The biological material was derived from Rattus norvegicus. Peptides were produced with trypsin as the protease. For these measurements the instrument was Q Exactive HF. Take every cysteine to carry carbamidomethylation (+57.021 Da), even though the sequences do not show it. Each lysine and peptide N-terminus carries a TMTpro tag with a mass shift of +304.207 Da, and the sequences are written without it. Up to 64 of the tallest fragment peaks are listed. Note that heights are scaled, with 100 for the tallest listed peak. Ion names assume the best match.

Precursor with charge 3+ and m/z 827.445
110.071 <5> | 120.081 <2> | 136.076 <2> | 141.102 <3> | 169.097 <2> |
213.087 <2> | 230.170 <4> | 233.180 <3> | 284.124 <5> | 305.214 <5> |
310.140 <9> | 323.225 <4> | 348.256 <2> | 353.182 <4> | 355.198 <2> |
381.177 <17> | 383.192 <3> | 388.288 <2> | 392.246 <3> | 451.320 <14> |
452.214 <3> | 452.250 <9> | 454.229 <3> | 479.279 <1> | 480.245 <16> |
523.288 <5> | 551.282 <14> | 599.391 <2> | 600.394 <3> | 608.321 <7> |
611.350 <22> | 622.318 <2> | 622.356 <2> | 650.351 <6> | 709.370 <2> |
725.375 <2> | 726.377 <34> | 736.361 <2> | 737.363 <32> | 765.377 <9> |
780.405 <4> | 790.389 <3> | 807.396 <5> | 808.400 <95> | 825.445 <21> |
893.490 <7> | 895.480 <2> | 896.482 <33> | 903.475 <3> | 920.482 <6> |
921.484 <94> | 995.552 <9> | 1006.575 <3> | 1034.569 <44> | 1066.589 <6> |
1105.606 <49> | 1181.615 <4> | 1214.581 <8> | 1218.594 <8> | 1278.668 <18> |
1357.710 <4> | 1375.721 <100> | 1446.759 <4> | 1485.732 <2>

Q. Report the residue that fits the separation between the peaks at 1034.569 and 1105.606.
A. With a residue mass of 71.037, alanine (A) matches the gap of 71.037.

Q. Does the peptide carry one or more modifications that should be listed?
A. None.

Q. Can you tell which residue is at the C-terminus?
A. That is lysine (K).

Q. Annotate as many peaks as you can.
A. 141.102 [int(AP-28)], 169.097 [int(AP)], 213.087 [int(PD)], 284.124 [int(PDA)], 305.214 [intact tag], 310.140 [int(PPD)], 381.177 [int(APPD)], 383.192 [int(PDAV)], 392.246 [b1], 451.320 [y1], 454.229 [int(PDAVA)], 479.279 [b2], 480.245 [int(PPDAV)], 551.282 [int(PPDAVA)], 608.321 [b3], 611.350 [y2], 709.370 [a4], 726.377 [y3], 737.363 [b4], 780.405 [a5], 790.389 [b5-18], 808.400 [b5], 825.445 [y4], 893.490 [a6], 896.482 [y5], 903.475 [b6-18], 921.484 [b6], 995.552 [y6], 1006.575 [a7], 1034.569 [b7], 1066.589 [y7], 1105.606 [b8], 1181.615 [y8], 1278.668 [y9], 1357.710 [y10-18], 1375.721 [y10], 1446.759 [y11]

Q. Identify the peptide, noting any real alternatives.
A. SSEEALIAPPDAVAVDCK (prob. 0.99)

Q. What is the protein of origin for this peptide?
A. Integral membrane protein 2B (Itm2b, Q5XIE8), residues 22 to 39.

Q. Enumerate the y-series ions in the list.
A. y1, y2, y3, y4, y5, y6, y7, y8, y9, y10 and y11.

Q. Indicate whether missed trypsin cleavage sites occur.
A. The peptide contains none.

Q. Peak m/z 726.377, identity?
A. Identity of m/z 726.377: y3 - the last 3 residues (DCK), charge 1+.